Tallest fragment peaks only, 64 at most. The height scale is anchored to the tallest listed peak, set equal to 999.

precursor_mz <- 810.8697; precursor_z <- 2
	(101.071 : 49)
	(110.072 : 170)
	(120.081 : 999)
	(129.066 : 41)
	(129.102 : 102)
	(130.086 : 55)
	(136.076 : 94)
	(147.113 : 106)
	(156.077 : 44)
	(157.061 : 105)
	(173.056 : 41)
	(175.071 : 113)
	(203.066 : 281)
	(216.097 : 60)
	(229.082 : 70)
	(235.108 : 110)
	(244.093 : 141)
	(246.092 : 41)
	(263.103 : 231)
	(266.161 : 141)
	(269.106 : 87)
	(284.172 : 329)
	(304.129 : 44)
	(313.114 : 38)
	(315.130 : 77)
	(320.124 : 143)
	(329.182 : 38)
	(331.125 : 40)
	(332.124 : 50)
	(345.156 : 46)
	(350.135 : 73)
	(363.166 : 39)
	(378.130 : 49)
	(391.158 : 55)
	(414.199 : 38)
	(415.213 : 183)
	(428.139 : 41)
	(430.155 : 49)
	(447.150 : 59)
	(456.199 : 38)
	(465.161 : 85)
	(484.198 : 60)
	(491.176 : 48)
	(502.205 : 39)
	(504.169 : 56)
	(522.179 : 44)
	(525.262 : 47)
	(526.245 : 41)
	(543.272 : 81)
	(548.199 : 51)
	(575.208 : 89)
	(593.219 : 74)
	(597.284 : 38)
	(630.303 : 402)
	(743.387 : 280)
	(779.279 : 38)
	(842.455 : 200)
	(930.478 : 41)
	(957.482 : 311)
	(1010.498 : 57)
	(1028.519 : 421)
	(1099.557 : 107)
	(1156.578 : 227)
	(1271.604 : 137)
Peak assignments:
147.113,y1 +K
284.172,y2 +H
415.213,y3 +M
543.272,y4 +Q
630.303,y5 +S
743.387,y6 +I
842.455,y7 +V
957.482,y8 +D
1028.519,y9 +A
1099.557,y10 +A
1156.578,y11 +G
1271.604,y12 +D
203.066,b2 +SD
350.135,b3 +F
465.161,b4 +D
522.179,b5 +G
593.219,b6 +A
779.279,b8 +AD
129.102,y1-H2O
130.086,y1-NH3
266.161,y2-H2O
525.262,y4-H2O
526.245,y4-NH3
332.124,b3-H2O
447.150,b4-H2O
504.169,b5-H2O
575.208,b6-H2O
175.071,a2
129.066,internal-GA
173.056,internal-DG
216.097,internal-SQ
235.108,internal-DF-CO
244.093,internal-DGA
263.103,internal-DF
269.106,internal-MH
315.130,internal-DGAA
320.124,internal-FDG
329.182,internal-ISQ
378.130,internal-DFD
391.158,internal-FDGA
484.198,internal-SQMH
101.071,imm Q
110.072,imm H
120.081,imm F
Best match: SDFDGAADVISQMHK
Confidence in the match: 0.99
Formula: C68H105N19O25S; Monoisotopic mass: 1619.7250 Da; Precursor error: -0.1 ppm; Cleavages seen: 13 of 14; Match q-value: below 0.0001; Precursor neutral mass: 1619.725 Da

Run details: The sample comes from Drosophila melanogaster. Proteolysis: trypsin. Spectra were recorded on Q Exactive using HCD fragmentation.